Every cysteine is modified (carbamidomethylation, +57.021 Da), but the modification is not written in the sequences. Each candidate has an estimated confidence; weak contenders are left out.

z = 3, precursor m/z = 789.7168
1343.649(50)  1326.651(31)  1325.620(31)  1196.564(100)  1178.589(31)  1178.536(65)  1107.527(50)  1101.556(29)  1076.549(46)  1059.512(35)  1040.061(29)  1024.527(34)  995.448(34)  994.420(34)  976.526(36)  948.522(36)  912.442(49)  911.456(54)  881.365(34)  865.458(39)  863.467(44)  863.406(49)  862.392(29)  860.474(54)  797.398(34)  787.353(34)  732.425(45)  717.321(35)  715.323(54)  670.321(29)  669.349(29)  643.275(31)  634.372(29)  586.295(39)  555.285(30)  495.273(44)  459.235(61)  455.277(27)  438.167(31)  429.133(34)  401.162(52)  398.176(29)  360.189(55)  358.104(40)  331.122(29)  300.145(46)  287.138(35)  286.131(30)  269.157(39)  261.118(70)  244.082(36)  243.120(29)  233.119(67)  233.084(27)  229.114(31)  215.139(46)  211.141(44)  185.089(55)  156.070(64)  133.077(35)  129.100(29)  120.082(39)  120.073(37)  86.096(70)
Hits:
1) EMDALDSHLLAFLNQNTNAIH (90%)
Modified residues: none | Formula: C102H159N29O34S | Precursor error: -1.7 ppm | Intensity explained: 32% | Neutral mass: 2366.129 Da | Residues the ladder does not order: E1-A11, T17-A19, I20-H21
Interpreted peaks: 269.157 (y2); 555.285 (y5); 669.349 (y6); 797.398 (y7); 911.456 (y8); 1024.527 (y9); 586.295 (y10^2); 1196.564 (b11); 1343.649 (b12); 358.104 (b3-H2O); 429.133 (b4-H2O); 881.365 (b8-H2O); 994.420 (b9-H2O); 1107.527 (b10-H2O); 1178.536 (b11-H2O); 1325.620 (b12-H2O); 287.138 (int. TNA); 86.096 (imm L/I); 120.082 (imm F)

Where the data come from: Conditions of this sample: organism: Helicobacter pylori. Proteolysis: trypsin.